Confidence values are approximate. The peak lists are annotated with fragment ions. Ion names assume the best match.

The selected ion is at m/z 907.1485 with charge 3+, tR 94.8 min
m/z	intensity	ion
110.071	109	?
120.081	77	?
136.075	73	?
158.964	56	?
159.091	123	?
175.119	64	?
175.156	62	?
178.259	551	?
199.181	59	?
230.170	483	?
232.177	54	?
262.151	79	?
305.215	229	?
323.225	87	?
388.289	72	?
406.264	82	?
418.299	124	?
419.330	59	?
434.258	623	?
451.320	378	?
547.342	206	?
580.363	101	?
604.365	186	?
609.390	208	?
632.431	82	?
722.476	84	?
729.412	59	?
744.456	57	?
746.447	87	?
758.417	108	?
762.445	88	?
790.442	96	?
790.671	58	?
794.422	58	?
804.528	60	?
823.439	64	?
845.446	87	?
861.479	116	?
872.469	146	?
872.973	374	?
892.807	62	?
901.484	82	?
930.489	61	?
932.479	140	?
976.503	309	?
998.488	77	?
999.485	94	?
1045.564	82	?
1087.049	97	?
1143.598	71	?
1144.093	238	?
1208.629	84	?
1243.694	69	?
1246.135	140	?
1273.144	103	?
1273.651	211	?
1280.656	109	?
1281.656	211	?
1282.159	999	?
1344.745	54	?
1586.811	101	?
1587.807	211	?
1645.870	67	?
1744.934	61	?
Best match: no confident match
Neutral mass: 2718.424 Da

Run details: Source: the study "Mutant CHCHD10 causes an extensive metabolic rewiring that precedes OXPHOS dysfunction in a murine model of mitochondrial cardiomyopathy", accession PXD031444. The analysed material came from Mus musculus. Sample conditions: material: heart. The peptides result from digestion with trypsin. Instrument: Orbitrap Fusion Lumos (fragmentation by HCD).